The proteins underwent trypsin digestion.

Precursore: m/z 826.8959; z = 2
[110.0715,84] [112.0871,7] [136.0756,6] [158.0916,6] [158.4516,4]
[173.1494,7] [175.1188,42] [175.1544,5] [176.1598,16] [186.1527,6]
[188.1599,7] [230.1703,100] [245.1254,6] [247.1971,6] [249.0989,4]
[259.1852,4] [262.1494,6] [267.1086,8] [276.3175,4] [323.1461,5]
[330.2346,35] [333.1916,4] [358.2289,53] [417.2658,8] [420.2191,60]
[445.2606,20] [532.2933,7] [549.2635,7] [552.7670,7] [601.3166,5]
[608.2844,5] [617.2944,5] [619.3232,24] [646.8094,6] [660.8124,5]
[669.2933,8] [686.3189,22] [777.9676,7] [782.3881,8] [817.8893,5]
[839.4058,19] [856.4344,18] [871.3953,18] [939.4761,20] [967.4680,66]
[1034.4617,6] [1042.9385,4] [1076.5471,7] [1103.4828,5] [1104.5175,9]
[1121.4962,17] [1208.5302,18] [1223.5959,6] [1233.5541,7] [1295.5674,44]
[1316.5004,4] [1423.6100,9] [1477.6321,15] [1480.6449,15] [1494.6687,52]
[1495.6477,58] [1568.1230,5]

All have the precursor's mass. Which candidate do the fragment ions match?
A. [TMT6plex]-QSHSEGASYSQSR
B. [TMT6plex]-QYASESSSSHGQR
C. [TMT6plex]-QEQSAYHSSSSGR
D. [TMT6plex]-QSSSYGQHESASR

The peptide is [TMT6plex]-QSSSYGQHESASR (D). Matched b and y ion counts: 6 for A, 3 for B, 3 for C and 23 for D.

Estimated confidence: high, 99%
Fragment assignments: 110.0715 H immonium, 112.0871 R-NH3 immonium, 136.0756 Y immonium, 158.0916 y1-NH3, 175.1188 y1, 230.1703 intact tag, 245.1254 y2-NH3, 249.0989 internal-HE-H2O, 262.1494 y2, 267.1086 internal-HE, 323.1461 internal-GQH, 330.2346 a1, 333.1916 y3, 358.2289 b1, 417.2658 a2, 420.2191 y4, 445.2606 b2, 532.2933 b3, 549.2635 y5, 552.7670 b8^2, 601.3166 b4-H2O, 608.2844 b9-H2O^2, 617.2944 b9^2, 619.3232 b4, 660.8124 b10^2, 669.2933 y6-NH3, 686.3189 y6, 782.3881 b5, 817.8893 prec-H2O^2, 839.4058 b6, 871.3953 y8, 939.4761 a7, 967.4680 b7, 1034.4617 y9, 1103.4828 y10-H2O, 1104.5175 b8, 1121.4962 y10, 1208.5302 y11, 1233.5541 b9, 1295.5674 y12